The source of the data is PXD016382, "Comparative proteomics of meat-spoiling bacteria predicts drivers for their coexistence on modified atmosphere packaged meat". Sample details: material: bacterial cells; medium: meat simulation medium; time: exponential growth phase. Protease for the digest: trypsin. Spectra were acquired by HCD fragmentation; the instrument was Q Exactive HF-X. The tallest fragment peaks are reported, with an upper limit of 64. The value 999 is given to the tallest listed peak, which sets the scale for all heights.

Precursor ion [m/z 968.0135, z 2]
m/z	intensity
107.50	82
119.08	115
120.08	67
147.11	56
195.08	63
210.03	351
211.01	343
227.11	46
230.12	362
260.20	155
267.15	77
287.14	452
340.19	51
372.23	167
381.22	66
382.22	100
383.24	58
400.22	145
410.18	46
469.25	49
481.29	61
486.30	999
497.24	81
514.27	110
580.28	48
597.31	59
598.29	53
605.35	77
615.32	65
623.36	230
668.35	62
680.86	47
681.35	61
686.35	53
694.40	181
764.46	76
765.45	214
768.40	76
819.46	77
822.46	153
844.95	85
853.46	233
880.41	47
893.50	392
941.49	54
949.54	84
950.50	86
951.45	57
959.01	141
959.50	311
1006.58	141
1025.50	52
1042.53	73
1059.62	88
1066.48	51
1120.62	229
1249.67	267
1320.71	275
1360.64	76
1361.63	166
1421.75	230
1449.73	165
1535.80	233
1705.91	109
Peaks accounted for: 147.11 y1; 260.20 y2; 486.30 y4; 623.36 y5; 694.40 y6; 822.46 y7; 893.50 y8; 1006.58 y9; 1120.62 y10; 1249.67 y11; 1320.71 y12; 1421.75 y13; 1535.80 y14; 768.40 y14^2; 1705.91 y16; 853.46 y16^2; 230.12 b2; 287.14 b3; 400.22 b4; 514.27 b5; 615.32 b6; 686.35 b7; 1042.53 b10; 1449.73 b14; 605.35 y5-H2O; 844.95 y16-NH3^2; 497.24 b5-NH3; 597.31 b6-H2O; 598.29 b6-NH3; 668.35 b7-H2O; 1025.50 b10-NH3; 372.23 a4; 959.01 precursor-H2O^2; 959.50 precursor-NH3^2; 227.11 int(PE); 340.19 int(PEI)
Rank 1: TQGLNTAENIAQAHPEIK - almost certain, 99%
Modifications: none | Formula: C82H135N25O29 | Error: +13.8 ppm | Share of listed intensity explained: 71% | Backbone bonds with an ion: 15 of 17 | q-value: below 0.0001 | Neutral mass: 1934.012 Da | Order not fixed by the main ion series: T1-Q2, P15-E16